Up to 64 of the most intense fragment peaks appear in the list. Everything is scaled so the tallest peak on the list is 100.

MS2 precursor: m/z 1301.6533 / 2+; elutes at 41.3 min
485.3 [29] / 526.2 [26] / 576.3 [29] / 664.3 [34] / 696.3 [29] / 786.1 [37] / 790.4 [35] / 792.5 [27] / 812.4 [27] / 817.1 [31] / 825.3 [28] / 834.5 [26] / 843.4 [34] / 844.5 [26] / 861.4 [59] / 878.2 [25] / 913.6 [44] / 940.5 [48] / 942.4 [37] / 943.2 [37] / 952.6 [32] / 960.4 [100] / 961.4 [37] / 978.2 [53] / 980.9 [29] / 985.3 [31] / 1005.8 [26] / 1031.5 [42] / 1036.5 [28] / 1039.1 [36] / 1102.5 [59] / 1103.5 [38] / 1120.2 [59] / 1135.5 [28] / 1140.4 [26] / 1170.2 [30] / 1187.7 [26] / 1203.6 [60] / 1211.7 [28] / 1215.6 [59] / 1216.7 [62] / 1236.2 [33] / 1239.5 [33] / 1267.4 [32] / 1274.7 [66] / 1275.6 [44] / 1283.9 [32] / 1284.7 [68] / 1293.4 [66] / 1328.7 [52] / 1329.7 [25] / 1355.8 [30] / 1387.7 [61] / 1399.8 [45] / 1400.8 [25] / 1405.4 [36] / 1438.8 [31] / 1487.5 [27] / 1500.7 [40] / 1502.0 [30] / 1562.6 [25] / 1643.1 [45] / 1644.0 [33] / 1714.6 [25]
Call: YTDEGASHVAAIIAGNLETLNEVSK (confidence 99%)
PTMs: none | Formula: C112H180N30O41 | Theoretical neutral mass: 2601.2922 Da | Precursor neutral mass: 2601.292 Da | Order not shown by the fragments: Y1-H8, G15-E18, T19-L20, N21-E22, V23-K25
Fragment annotation:
| m/z | ion |
|---|---|
| 576.3 | y5 |
| 696.3 | a7 |
| 790.4 | y7 |
| 843.4 | b8-18 |
| 861.4 | b8 |
| 942.4 | b9-18 |
| 960.4 | b9 |
| 961.4 | b9 13C |
| 1031.5 | b10 |
| 1102.5 | b11 |
| 1103.5 | b11 13C |
| 1135.5 | b22^2 |
| 1203.6 | y11 |
| 1215.6 | b12 |
| 1274.7 | y12 |
| 1275.6 | y12 13C |
| 1328.7 | b13 |
| 1329.7 | b13 13C |
| 1387.7 | y13 |
| 1399.8 | b14 |
| 1400.8 | b14 13C |
| 1438.8 | b15-18 |
| 1500.7 | y14 |
| 1643.1 | y16 |
| 1644.0 | y16 13C |

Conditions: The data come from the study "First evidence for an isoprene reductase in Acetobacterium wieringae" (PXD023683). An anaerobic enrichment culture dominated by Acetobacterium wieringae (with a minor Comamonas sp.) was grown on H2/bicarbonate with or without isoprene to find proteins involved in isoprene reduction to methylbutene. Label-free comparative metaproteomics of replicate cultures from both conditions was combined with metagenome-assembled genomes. The sample: organism: enrichment culture (Acetobacterium wieringae and Comamonas sp.); material: cells; medium: H2/bicarbonate minimal medium; treatment: isoprene; time: 10 days. Digestion: trypsin. Spectra were acquired by HCD fragmentation; the instrument was Orbitrap Fusion Lumos. Fragment masses are of low resolution, good to about 0.5 m/z.